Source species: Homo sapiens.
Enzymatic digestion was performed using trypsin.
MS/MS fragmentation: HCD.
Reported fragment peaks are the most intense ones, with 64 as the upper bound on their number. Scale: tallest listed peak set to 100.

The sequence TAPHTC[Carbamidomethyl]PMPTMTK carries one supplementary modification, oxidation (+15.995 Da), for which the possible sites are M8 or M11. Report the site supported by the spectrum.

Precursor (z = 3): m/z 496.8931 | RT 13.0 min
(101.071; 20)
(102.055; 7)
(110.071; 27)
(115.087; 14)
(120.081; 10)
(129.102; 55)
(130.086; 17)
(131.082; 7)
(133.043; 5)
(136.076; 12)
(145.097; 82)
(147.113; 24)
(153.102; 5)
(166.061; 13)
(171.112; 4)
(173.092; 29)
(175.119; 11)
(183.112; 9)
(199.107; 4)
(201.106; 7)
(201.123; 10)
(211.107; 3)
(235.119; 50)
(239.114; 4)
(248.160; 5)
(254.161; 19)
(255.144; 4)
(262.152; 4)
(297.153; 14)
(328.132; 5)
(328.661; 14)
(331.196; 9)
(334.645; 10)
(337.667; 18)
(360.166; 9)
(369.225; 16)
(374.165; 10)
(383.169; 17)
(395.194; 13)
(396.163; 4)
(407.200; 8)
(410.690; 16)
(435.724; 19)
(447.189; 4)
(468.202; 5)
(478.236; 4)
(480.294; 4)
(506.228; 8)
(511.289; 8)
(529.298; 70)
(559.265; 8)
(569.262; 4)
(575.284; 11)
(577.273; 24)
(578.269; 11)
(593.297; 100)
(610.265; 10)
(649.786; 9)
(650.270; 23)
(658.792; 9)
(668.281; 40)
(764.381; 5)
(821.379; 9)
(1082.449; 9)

Checked against y5^2+ at 297.153, y3 at 395.194 and y5 at 593.297: M11 fits, no fit for M8. The position is M11, as in TAPHTC[Carbamidomethyl]PMPTM[Oxidation]TK.

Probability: 99%
Fragment annotation: 110.07 is imm H, 129.10 is y1-18, 130.09 is y1-17, 133.04 is imm C(cam), 145.10 is a2, 147.11 is y1, 171.11 is PT-28 internal, 173.09 is b2, 199.11 is PT internal, 235.12 is PH internal, 239.11 is HT internal, 248.16 is y2, 297.15 is y5^2+, 331.20 is y3-64, 334.65 is b6^2+, 374.17 is b7-18^2+, 383.17 is b7^2+, 395.19 is y3, 407.20 is b4, 447.19 is PTM[Oxidation]T internal, 478.24 is y4-18, 529.30 is y5-64, 575.28 is y5-18, 578.27 is y10-64^2+, 593.30 is y5, 610.27 is y10^2+, 649.79 is y11-18^2+, 650.27 is b6-18, 658.79 is y11^2+, 668.28 is b6, 821.38 is y7, 1082.45 is y9